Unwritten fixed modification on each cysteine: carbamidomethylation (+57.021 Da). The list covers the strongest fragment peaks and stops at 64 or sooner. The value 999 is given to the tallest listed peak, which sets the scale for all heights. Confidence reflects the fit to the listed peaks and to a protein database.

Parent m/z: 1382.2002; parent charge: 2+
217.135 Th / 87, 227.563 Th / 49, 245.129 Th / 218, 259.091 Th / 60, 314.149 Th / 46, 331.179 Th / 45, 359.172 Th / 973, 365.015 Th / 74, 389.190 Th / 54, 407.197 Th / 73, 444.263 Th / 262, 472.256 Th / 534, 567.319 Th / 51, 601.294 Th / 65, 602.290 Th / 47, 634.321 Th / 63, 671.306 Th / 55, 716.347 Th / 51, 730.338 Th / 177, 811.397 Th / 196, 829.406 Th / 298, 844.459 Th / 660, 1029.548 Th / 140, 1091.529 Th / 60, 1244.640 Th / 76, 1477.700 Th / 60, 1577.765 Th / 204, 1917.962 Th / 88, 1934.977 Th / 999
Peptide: EEVPFNIPFITMTSQGQPLNIEMK
Certainty: 90%
Modifications: none
Calculated monoisotopic mass: 2762.3659 Da
Mass error: +7.2 ppm
Intensity explained: 87%
Measured neutral mass: 2762.386 Da
Order not shown by the fragments: V3-F5, N6-I7, P8-I10, T11-T13, S14-Q15, G16-Q17, P18-L19, N20-I21, E22-K24
Fragment annotation:
217.135,internal-PF-CO
245.129,internal-PF
259.091,b2
314.149,internal-QGQ
359.172,internal-PFN
389.190,y3-H2O
407.197,y3
472.256,internal-PFNI
602.290,b5
634.321,y5
730.338,y13-NH3++
811.397,b7-H2O
829.406,b7
844.459,y7
1029.548,y9
1244.640,y11
1577.765,y14
1917.962,y17-NH3
1934.977,y17

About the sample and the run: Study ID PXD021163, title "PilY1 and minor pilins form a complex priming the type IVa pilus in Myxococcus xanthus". Derived from Myxococcus xanthus DK 1622. enzyme=trypsin. Instrument used: Q Exactive.